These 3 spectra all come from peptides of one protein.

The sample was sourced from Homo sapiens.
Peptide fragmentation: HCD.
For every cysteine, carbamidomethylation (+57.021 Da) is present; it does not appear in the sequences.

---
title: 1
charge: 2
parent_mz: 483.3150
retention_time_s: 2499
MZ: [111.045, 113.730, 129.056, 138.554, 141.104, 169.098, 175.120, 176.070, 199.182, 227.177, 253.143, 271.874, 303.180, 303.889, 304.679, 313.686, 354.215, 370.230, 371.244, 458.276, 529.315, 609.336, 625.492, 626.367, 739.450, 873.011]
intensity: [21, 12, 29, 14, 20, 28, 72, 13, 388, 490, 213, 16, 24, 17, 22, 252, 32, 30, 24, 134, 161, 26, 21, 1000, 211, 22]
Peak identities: 175.120 y1; 371.244 y3; 458.276 y4; 529.315 y5; 626.367 y6; 313.686 y6²⁺; 739.450 y7; 370.230 y7²⁺; 227.177 b2; 354.215 y3-NH3; 609.336 y6-NH3; 304.679 y6-H2O²⁺; 199.182 a2; 141.104 int PA-CO; 169.098 int PA
Match: LLLPASPVR
Conf.: 99%

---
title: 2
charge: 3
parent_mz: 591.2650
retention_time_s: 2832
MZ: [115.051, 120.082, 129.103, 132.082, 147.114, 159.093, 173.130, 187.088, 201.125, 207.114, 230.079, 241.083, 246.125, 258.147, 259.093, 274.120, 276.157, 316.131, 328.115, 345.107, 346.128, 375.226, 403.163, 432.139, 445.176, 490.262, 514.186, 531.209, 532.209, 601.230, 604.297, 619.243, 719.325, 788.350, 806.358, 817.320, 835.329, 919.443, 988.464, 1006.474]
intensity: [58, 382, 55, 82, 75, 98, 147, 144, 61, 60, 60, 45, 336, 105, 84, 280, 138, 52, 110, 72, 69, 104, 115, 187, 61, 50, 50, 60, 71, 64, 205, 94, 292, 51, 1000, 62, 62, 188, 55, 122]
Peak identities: 147.114 y1; 276.157 y2; 375.226 y3; 604.297 y5; 719.325 y6; 806.358 y7; 919.443 y8; 1006.474 y9; 274.120 b2; 403.163 b3; 532.209 b4; 619.243 b5; 129.103 y1-H2O; 258.147 y2-H2O; 788.350 y7-H2O; 988.464 y9-H2O; 601.230 b5-H2O; 835.329 b7-H2O; 246.125 a2; 173.130 int SL-CO; 201.125 int SL; 230.079 int DN; 241.083 int EE-H2O; 259.093 int EE; 316.131 int WE; 328.115 int EES-H2O; 345.107 int DND; 346.128 int EES; 432.139 int SDND; 445.176 int WEE; 120.082 Imm-F; 159.093 Imm-W
Match: SWEESFSLSDNDVEK
Conf.: 99%

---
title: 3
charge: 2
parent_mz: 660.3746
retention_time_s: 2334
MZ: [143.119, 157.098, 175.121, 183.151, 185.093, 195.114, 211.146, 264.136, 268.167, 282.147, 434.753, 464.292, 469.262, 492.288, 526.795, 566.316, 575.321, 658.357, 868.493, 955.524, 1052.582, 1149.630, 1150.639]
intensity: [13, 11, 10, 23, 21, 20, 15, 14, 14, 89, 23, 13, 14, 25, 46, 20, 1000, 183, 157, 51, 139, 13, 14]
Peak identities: 175.121 y1; 658.357 y6; 868.493 y8; 434.753 y8²⁺; 955.524 y9; 1052.582 y10; 526.795 y10²⁺; 1149.630 y11; 575.321 y11²⁺; 268.167 b3; 469.262 y9-H2O²⁺; 566.316 y11-H2O²⁺; 143.119 a2; 157.098 int PS-CO; 183.151 int LP-CO; 185.093 int PS; 195.114 int PP; 211.146 int LP; 264.136 int PPS-H2O; 282.147 int PPS; 492.288 int PPSPI; 1150.639 y11 iso1
Match: GLPPSPIPSPTTR
Conf.: 99%

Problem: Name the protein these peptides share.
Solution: PPP2R1A-PPP2R2A-interacting phosphatase regulator 1 (PABIR1, Q96E09).

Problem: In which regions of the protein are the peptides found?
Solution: LLLPASPVR (71-79), SWEESFSLSDNDVEK (116-130), GLPPSPIPSPTTR (169-181).

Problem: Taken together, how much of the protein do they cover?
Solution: The peptides cover 37 of the 287 residues, i.e. 13%.